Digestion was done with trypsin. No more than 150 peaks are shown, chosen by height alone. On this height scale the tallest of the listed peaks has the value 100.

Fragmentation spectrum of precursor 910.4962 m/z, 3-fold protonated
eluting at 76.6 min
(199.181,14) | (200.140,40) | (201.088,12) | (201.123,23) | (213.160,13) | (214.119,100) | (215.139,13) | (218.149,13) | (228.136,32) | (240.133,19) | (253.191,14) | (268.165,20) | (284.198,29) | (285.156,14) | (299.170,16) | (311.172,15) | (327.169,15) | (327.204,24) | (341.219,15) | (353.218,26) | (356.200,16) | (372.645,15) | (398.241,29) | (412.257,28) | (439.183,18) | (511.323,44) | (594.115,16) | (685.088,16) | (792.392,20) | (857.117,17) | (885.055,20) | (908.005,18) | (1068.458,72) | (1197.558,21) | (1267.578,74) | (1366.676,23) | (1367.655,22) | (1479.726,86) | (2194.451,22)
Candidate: AIVNLIGNGIATIIVAKSENEFDEAK
Confidence: good, 90%
Modified residues: none
Molecular formula: C121H201N31O40
Monoisotopic mass: 2728.4647 Da
Error: +0.8 ppm
Share of listed intensity explained: 44%
Bond coverage: 7 of 25
Order not fixed by the main ion series: A1-V3, I6-I13, I14-V15, A16-K17, S18-E24, A25-K26
Peak annotations: 218.149 (y2); 1068.458 (y9); 1267.578 (y11); 1479.726 (y13); 284.198 (b3); 398.241 (b4); 511.323 (b5); 200.140 (y2-H2O); 201.123 (y2-NH3); 285.156 (int. IGN); 327.204 (int. IVN); 341.219 (int. NLI)